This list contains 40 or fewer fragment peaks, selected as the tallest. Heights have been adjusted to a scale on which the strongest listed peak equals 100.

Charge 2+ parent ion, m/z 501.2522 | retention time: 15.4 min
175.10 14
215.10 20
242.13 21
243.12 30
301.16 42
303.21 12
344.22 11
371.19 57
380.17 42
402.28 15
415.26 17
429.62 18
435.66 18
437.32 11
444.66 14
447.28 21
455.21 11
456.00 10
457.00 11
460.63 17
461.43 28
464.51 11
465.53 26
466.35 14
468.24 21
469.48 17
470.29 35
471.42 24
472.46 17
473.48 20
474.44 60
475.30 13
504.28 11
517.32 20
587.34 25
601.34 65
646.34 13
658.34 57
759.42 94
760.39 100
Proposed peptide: LETGPGGTNR
Confidence: 99%
Mods: none
Formula: C40H68N14O16
Calculated monoisotopic mass: 1000.4938 Da
Explained intensity: 37%
Order taken from the database: L1-E2, G7-N9
Explained peaks: y1+ at 175.10; a2+ at 215.10; b2+ at 243.12; y6++ at 301.16; b3+ at 344.22; y8++ at 380.17; y4+ at 447.28; y5+ at 504.28; y6+ at 601.34; y7+ at 658.34; y8+ at 759.42

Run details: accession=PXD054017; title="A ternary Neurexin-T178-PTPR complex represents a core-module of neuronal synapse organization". The study's record names Mus musculus and Rattus norvegicus. Recorded for this sample: material: brain membrane fraction; genotype: NRX3 knockout; treatment: affinity purification with anti-NRX3; method: Orbitrap Elite, CID top10. Enzymatic digestion was performed using trypsin. For these spectra the fragmentation method was CID. Fragment tolerance: 0.5 m/z.